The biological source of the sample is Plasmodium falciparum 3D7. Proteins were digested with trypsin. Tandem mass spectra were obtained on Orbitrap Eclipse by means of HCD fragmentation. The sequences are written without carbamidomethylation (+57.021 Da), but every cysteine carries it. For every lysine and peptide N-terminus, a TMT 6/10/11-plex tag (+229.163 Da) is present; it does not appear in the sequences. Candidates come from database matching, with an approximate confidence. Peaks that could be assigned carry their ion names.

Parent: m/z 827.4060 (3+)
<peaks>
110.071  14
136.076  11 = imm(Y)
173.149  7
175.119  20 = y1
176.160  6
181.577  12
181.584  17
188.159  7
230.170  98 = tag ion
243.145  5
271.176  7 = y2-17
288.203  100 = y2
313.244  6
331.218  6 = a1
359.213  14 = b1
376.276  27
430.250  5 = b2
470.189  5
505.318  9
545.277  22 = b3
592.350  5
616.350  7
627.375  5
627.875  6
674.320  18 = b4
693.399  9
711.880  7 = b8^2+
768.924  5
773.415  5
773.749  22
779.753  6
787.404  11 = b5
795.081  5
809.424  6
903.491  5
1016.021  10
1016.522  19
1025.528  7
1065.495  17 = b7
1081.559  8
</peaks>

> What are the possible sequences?
EADEIYDKIDS[Phospho]LM[Oxidation]DIR
Probability: 98%